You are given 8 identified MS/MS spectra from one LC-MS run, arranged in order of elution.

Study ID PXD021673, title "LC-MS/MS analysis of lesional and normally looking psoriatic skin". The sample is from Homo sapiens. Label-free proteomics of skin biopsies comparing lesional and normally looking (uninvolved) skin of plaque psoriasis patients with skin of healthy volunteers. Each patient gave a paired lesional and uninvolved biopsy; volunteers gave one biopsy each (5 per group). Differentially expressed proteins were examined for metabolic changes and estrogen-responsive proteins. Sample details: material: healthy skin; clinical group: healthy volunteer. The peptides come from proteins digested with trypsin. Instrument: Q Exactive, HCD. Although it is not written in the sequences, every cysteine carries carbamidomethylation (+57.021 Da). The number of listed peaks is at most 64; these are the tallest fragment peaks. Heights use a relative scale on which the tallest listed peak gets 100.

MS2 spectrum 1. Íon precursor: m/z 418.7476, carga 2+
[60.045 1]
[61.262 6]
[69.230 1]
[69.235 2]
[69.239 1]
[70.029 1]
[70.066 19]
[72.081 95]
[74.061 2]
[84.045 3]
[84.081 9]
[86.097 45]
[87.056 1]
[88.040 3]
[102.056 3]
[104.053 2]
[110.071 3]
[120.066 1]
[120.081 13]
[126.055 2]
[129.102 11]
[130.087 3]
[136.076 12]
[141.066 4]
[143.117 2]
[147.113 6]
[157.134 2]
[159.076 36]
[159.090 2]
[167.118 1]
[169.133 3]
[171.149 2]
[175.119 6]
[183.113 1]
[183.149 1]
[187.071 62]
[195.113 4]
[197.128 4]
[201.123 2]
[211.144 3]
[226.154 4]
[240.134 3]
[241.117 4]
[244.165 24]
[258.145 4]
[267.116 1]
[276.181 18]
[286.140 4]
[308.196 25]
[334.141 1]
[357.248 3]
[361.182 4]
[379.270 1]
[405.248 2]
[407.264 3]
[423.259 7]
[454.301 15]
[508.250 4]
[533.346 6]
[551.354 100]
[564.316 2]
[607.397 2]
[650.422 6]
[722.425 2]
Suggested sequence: DAVPPLPK - 0.99
Modifications: none | Formula: C39H65N9O11 | Theoretical neutral mass: 835.4804 Da | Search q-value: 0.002 | Organism: Homo sapiens
Ion assignments: 70.066 is imm(P) | 72.081 is imm(V) | 84.081 is imm(K-NH3) | 86.097 is imm(L/I) | 88.040 is a1 | 129.102 is y1-H2O | 130.087 is y1-NH3 | 147.113 is y1 | 159.076 is a2 | 167.118 is int. PP-CO | 169.133 is int. VP-CO | 183.149 is int. PL-CO | 187.071 is b2 | 195.113 is int. PP | 197.128 is int. VP | 211.144 is int. PL | 226.154 is y2-H2O | 244.165 is y2 | 258.145 is a3 | 276.181 is y5^2+ | 286.140 is b3 | 308.196 is int. PPL | 357.248 is y3 | 405.248 is int. PPLP | 407.264 is int. VPPL | 454.301 is y4 | 551.354 is y5 | 650.422 is y6

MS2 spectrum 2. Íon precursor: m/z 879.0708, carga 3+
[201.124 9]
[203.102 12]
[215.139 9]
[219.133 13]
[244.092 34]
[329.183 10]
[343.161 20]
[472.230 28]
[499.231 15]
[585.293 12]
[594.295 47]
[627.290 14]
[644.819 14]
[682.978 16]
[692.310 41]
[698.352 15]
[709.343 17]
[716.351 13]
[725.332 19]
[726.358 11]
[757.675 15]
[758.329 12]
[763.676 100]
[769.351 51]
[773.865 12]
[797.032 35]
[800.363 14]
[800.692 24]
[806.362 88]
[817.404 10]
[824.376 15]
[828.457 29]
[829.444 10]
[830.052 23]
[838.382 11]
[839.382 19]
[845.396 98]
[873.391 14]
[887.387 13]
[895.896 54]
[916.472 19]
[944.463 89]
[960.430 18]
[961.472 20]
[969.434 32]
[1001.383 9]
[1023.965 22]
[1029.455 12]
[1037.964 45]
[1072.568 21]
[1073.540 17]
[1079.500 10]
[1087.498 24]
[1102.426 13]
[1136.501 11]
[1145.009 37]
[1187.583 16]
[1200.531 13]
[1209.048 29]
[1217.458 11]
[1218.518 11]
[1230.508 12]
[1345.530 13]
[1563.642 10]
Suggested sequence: WERPFEVKDTEEEDFHVDQVT - 0.99
Modifications: none | Formula: C117H167N29O41 | Theoretical neutral mass: 2634.1874 Da | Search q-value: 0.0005 | Organism: Homo sapiens
Ion assignments: 201.124 is y2-H2O | 219.133 is y2 | 244.092 is int. DQ | 329.183 is y3-H2O | 343.161 is int. VDQ | 472.230 is b3 | 499.231 is int. DFHV | 585.293 is b9-H2O^2+ | 594.295 is b9^2+ | 644.819 is b10^2+ | 698.352 is y6 | 709.343 is b11^2+ | 716.351 is b5 | 773.865 is b12^2+ | 817.404 is a6 | 838.382 is b13^2+ | 845.396 is b6 | 873.391 is p-NH3^3+ | 887.387 is b14-NH3^2+ | 895.896 is b14^2+ | 916.472 is a7 | 944.463 is b7 | 960.430 is y8 | 969.434 is b15^2+ | 1029.455 is b16-NH3^2+ | 1037.964 is b16^2+ | 1072.568 is b8 | 1087.498 is b17^2+ | 1136.501 is b18-NH3^2+ | 1145.009 is b18^2+ | 1187.583 is b9 | 1200.531 is y10-H2O | 1209.048 is b19^2+ | 1218.518 is y10 | 1563.642 is y13

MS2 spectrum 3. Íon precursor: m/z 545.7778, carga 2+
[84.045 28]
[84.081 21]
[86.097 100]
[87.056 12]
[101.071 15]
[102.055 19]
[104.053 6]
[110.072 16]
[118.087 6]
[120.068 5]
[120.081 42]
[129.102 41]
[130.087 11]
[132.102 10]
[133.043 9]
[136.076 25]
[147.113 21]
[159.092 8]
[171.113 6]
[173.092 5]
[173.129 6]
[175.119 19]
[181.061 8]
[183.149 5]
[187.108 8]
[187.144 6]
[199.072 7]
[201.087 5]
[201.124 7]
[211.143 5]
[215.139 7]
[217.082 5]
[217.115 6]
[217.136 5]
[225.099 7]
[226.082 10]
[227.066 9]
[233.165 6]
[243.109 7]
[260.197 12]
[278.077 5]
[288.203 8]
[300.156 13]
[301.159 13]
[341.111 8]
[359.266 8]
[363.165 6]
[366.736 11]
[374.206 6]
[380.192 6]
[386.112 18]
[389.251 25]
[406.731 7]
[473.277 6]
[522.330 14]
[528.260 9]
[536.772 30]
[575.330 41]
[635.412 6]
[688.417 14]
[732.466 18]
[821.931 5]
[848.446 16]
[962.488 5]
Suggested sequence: QNCLWTLR - 0.99
Modifications: only the fixed ones | Formula: C47H75N15O13S | Theoretical neutral mass: 1089.5389 Da | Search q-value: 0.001
Ion assignments: 84.045 is imm(Q-NH3) | 86.097 is imm(L/I) | 87.056 is imm(N) | 101.071 is a1 | 133.043 is imm(C(cam)) | 159.092 is imm(W) | 175.119 is y1 | 225.099 is b2-H2O | 226.082 is b2-NH3 | 243.109 is b2 | 288.203 is y2 | 386.112 is b3-NH3 | 389.251 is y3 | 536.772 is p-H2O^2+ | 575.330 is y4 | 688.417 is y5 | 848.446 is y6 | 962.488 is y7

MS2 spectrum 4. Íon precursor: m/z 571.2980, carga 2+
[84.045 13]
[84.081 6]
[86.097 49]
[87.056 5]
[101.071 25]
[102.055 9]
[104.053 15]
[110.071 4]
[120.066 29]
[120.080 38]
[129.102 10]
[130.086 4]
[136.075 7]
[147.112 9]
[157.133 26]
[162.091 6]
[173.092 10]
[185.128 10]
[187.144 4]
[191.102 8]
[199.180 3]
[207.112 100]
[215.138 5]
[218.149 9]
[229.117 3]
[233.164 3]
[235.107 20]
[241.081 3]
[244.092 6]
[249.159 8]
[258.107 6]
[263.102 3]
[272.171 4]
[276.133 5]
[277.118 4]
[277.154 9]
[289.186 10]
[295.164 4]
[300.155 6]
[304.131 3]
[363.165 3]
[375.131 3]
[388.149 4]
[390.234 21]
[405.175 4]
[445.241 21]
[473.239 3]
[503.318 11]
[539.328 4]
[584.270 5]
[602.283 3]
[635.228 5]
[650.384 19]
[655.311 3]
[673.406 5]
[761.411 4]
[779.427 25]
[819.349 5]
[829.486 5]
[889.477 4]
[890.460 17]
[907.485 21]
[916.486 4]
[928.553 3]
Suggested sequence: SFQEFLTAAK - 0.99
Modifications: none | Formula: C53H80N12O16 | Theoretical neutral mass: 1140.5815 Da | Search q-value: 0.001 | Organism: Homo sapiens
Ion assignments: 84.045 is imm(E-H2O) | 84.081 is imm(K-NH3) | 86.097 is imm(L/I) | 101.071 is imm(Q) | 102.055 is imm(E) | 120.080 is imm(F) | 129.102 is y1-H2O | 130.086 is y1-NH3 | 147.112 is y1 | 173.092 is int. TA | 187.144 is int. LT-CO | 207.112 is a2 | 215.138 is int. LT | 218.149 is y2 | 235.107 is b2 | 258.107 is int. QE | 276.133 is int. FQ | 277.118 is int. EF | 289.186 is y3 | 363.165 is b3 | 390.234 is y4 | 405.175 is int. FQE | 445.241 is y8-H2O^2+ | 503.318 is y5 | 650.384 is y6 | 761.411 is y7-H2O | 779.427 is y7 | 889.477 is y8-H2O | 890.460 is y8-NH3 | 907.485 is y8

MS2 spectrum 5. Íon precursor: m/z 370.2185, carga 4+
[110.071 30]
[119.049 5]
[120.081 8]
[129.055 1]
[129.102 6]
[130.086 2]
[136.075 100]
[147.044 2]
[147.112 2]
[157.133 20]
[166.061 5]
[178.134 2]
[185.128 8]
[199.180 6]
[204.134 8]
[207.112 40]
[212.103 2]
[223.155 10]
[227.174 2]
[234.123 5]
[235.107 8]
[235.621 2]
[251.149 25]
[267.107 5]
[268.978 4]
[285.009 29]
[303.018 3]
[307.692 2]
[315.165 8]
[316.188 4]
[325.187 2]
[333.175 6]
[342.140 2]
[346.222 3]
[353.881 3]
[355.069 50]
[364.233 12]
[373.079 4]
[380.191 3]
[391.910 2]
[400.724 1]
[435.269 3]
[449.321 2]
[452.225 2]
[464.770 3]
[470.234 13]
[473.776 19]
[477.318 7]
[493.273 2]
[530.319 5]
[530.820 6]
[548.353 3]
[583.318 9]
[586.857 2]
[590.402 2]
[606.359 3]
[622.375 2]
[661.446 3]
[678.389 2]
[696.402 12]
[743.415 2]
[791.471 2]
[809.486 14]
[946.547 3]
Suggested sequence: AYALLHLLLHEGK - 0.99
Modifications: none | Formula: C70H112N18O17 | Theoretical neutral mass: 1476.8453 Da | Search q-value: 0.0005
Ion assignments: 110.071 is imm(H) | 129.102 is y1-H2O | 130.086 is y1-NH3 | 136.075 is imm(Y) | 147.112 is y1 | 157.133 is int. AL-CO | 185.128 is int. AL | 199.180 is int. LL-CO | 204.134 is y2 | 207.112 is a2 | 223.155 is int. LH-CO | 227.174 is int. LL | 235.107 is b2 | 235.621 is y4^2+ | 251.149 is int. LH | 267.107 is int. HE | 315.165 is y3-H2O | 316.188 is y8^3+ | 333.175 is y3 | 353.881 is y9^3+ | 364.233 is int. LLH | 380.191 is int. LHE | 435.269 is int. ALLH | 452.225 is y4-H2O | 464.770 is y8-H2O^2+ | 470.234 is y4 | 473.776 is y8^2+ | 477.318 is int. LLHL | 493.273 is int. LLHE | 530.319 is y9^2+ | 530.820 is y9^2+ 13C | 583.318 is y5 | 586.857 is y10^2+ | 622.375 is y11^2+ | 678.389 is y6-H2O | 696.402 is y6 | 791.471 is y7-H2O | 809.486 is y7 | 946.547 is y8

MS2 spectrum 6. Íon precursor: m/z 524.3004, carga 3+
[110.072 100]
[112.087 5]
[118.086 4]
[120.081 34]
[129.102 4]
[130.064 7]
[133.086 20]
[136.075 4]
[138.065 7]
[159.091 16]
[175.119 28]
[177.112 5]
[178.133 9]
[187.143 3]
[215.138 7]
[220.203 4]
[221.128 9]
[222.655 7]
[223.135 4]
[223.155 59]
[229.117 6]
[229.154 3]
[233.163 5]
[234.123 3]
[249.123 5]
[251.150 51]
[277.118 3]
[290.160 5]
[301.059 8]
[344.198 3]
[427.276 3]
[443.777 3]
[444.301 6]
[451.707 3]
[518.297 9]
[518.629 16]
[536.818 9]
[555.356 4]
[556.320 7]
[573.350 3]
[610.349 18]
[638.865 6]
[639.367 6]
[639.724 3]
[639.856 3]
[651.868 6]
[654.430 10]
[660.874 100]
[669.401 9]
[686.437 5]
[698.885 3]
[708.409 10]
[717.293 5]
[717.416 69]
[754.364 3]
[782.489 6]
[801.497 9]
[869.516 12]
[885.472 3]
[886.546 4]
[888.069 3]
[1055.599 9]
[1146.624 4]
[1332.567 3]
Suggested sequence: HLTFWSLLELRR - 0.99
Modifications: none | Formula: C74H115N21O17 | Theoretical neutral mass: 1569.8780 Da | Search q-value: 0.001 | Organism: Homo sapiens
Ion assignments: 110.072 is imm(H) | 112.087 is imm(R-NH3) | 120.081 is imm(F) | 159.091 is imm(W) | 175.119 is y1 | 187.143 is int. LT-CO | 215.138 is int. LT | 221.128 is int. TF-CO | 222.655 is y3^2+ | 223.155 is a2 | 249.123 is int. TF | 251.150 is b2 | 427.276 is y3-NH3 | 443.777 is y7^2+ | 444.301 is y3 | 518.297 is p-H2O^3+ | 518.629 is p-NH3^3+ | 536.818 is y8^2+ | 556.320 is y4-NH3 | 573.350 is y4 | 610.349 is y9^2+ | 651.868 is y10-H2O^2+ | 660.874 is y10^2+ | 669.401 is y5-NH3 | 686.437 is y5 | 698.885 is b11^2+ | 708.409 is y11-H2O^2+ | 717.416 is y11^2+ | 754.364 is b6-H2O | 782.489 is y6-NH3 | 869.516 is y7-NH3 | 885.472 is b7 | 886.546 is y7 | 1055.599 is y8-NH3

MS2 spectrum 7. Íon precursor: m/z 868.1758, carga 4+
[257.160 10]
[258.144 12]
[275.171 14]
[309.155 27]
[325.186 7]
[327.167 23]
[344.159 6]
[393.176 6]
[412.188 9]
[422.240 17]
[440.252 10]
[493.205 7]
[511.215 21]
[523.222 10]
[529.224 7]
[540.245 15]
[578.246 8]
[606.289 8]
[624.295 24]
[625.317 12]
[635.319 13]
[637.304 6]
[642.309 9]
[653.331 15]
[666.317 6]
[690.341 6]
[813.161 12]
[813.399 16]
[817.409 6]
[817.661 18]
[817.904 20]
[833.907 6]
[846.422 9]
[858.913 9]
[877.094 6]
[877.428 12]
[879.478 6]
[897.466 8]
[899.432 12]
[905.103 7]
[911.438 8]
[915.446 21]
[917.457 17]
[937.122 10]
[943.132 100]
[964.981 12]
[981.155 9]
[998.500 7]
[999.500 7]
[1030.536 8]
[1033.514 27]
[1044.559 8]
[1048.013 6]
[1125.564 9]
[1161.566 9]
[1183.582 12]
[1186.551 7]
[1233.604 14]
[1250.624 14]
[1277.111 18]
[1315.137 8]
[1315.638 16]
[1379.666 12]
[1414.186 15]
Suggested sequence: DSPQTIPTYTDALHVYSTVEGYIAYRHDQK at M+1 - 0.99
Modifications: none | Formula: C155H230N40O51 | Theoretical neutral mass: 3467.6634 Da | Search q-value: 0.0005 | Organism: Homo sapiens
Ion assignments: 257.160 is y2-H2O | 258.144 is y2-NH3 | 275.171 is y2 | 309.155 is int. PQT-H2O | 327.167 is int. PQT | 440.252 is int. PQTI | 511.215 is b5-H2O | 529.224 is b5 | 578.246 is int. PTYTD | 624.295 is b6-H2O | 642.309 is b6 | 690.341 is y11^2+ | 817.409 is y28^4+ | 817.661 is y28^4+ 13C | 833.907 is y14^2+ | 846.422 is y6 | 877.094 is y22^3+ | 877.428 is y22^3+ 13C | 915.446 is y15^2+ | 917.457 is y7 | 943.132 is y24^3+ | 964.981 is y16^2+ | 1030.536 is y8 | 1033.514 is y17^2+ | 1125.564 is y19^2+ | 1233.604 is y21^2+ | 1250.624 is y10 | 1315.137 is y22^2+ | 1315.638 is y22^2+ 13C | 1379.666 is y11 | 1414.186 is y24^2+

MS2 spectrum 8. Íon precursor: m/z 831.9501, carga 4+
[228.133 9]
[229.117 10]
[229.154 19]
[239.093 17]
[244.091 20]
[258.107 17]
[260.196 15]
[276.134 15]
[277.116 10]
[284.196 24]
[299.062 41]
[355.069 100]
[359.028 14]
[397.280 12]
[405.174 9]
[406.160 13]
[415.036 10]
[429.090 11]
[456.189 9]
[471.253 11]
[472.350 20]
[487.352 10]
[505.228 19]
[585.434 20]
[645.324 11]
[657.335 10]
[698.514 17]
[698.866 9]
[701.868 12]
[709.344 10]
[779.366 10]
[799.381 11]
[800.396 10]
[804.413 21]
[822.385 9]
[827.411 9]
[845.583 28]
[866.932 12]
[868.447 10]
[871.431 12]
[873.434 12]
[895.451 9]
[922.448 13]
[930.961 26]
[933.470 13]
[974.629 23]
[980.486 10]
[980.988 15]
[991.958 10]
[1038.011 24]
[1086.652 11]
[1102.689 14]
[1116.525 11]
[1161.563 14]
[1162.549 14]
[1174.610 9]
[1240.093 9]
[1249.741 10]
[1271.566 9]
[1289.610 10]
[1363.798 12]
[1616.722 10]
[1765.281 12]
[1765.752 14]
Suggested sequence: KGADVWFKELDINTDGAVNFQEFLILVIK at M+2 - 0.95
Modifications: none | Formula: C156H240N36O44 | Theoretical neutral mass: 3321.7649 Da | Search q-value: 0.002 | Organism: Homo sapiens
Ion assignments: 228.133 is int. GAV | 244.091 is int. GAD | 260.196 is y2 | 405.174 is int. FQE | 471.253 is b5 | 472.350 is y4 | 585.434 is y5 | 645.324 is b11^2+ | 657.335 is b6 | 698.514 is y6 | 701.868 is b12^2+ | 804.413 is b7 | 845.583 is y7 | 866.932 is b15^2+ | 895.451 is b16^2+ | 922.448 is b17-NH3^2+ | 930.961 is b17^2+ | 974.629 is y8 | 980.486 is b18^2+ | 980.988 is b18^2+ 13C | 1102.689 is y9 | 1174.610 is b10 | 1249.741 is y10 | 1363.798 is y11